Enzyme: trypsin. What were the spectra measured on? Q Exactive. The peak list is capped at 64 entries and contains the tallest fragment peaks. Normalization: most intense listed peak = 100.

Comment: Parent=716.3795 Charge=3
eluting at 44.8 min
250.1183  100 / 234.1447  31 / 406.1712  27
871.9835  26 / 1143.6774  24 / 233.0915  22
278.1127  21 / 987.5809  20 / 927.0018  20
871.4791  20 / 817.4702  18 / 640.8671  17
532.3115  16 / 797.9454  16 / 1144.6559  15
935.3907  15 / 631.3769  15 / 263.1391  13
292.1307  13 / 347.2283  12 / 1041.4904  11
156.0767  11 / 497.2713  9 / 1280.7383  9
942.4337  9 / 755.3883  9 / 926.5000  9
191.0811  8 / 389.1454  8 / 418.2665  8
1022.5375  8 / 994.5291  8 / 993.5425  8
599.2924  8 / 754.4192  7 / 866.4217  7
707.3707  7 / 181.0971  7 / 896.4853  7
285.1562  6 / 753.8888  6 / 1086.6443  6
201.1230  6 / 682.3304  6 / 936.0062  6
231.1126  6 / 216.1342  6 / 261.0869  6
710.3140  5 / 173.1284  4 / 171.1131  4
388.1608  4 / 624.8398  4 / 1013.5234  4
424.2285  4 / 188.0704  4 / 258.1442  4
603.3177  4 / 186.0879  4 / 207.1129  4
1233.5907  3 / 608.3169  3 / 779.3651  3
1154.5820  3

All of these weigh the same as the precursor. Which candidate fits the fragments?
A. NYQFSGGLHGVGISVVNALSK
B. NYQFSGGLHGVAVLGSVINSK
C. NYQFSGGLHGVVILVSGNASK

A fits best. b and y ions that find a matching peak: 16 for A, 12 for B and 11 for C.

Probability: 0.99
Fragment annotation: {"y2": 234.1447, "y3": 347.2283, "y4": 418.2665, "y5": 532.3115, "y6": 631.3769, "y8": 817.4702, "y10": 987.5809, "y11": 1086.6443, "y12": 1143.6774, "y13": 1280.7383, "y13(2+)": 640.8671, "y16(2+)": 754.4192, "y17(2+)": 797.9454, "y18(2+)": 871.4791, "b2": 278.1127, "b3": 406.1712, "y2-18": 216.1342, "y4-17(2+)": 201.1230, "y5-17(2+)": 258.1442, "y19-18(2+)": 926.5000, "y19-17(2+)": 927.0018, "b2-17": 261.0869, "b3-18": 388.1608, "b3-17": 389.1454, "a2": 250.1183, "int. GL": 171.1131, "int. NA": 186.0879, "int. VNA": 285.1562, "int. YQ": 292.1307, "y18(2+) 13C": 871.9835}